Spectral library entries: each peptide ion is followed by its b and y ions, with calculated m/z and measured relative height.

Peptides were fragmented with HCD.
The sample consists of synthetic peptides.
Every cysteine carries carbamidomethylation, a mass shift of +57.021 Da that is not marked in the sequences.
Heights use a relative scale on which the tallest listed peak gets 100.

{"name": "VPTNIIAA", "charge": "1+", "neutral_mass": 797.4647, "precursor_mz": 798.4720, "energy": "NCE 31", "peaks": [[709.424, 14, "b7"], [699.404, 5, "y7"], [638.387, 35, "b6"], [525.303, 100, "b5"], [412.219, 65, "b4"], [298.176, 8, "b3"], [197.128, 11, "b2"]]}

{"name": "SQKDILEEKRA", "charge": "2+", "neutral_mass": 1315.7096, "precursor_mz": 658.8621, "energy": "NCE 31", "peaks": [[1101.626, 56, "y9"], [973.531, 100, "y8"], [943.473, 7, "b8"], [858.504, 50, "y7"], [745.420, 79, "y6"], [685.388, 7, "b6"], [632.336, 62, "y5"], [615.346, 12, "y10 2+"], [614.338, 8, "b10 2+"], [572.304, 27, "b5"], [551.317, 100, "y9 2+"], [536.288, 4, "b9 2+"], [503.294, 23, "y4"], [487.269, 4, "y8 2+"], [459.220, 39, "b4"], [374.251, 31, "y3"], [344.193, 6, "b3"], [246.156, 10, "y2"], [216.098, 50, "b2"]]}

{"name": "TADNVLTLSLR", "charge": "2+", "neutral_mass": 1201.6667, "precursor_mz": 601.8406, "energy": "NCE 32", "peaks": [[1101.626, 4, "y10"], [1030.589, 38, "y9"], [915.562, 19, "y8"], [801.519, 22, "y7"], [702.451, 100, "y6"], [589.367, 43, "y5"], [501.230, 11, "b5"], [488.319, 14, "y4"], [402.162, 12, "b4"], [375.235, 9, "y3"], [288.203, 3, "y2"], [288.119, 11, "b3"], [175.119, 17, "y1"], [173.092, 25, "b2"]]}

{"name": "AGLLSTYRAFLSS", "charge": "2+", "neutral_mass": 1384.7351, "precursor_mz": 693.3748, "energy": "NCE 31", "peaks": [[1193.668, 20, "b11"], [1144.600, 27, "y10"], [1080.584, 30, "b10"], [1031.516, 100, "y9"], [944.484, 31, "y8"], [933.515, 11, "b9"], [862.478, 7, "b8"], [843.436, 19, "y7"], [680.373, 8, "y6"], [597.338, 1, "b11 2+"], [540.795, 3, "b10 2+"], [467.261, 5, "b9 2+"], [442.266, 4, "b5"], [431.743, 2, "b8 2+"], [355.234, 11, "b4"], [306.166, 5, "y3"], [242.150, 80, "b3"], [193.082, 31, "y2"], [129.066, 2, "b2"], [106.050, 4, "y1"]]}

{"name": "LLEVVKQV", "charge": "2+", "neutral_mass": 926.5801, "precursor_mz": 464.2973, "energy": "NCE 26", "peaks": [[814.503, 18, "y7"], [810.508, 18, "b7"], [701.419, 100, "y6"], [572.377, 23, "y5"], [473.308, 29, "y4"], [455.286, 23, "b4"], [374.240, 30, "y3"], [356.218, 19, "b3"], [246.145, 8, "y2"], [227.175, 80, "b2"], [118.086, 33, "y1"]]}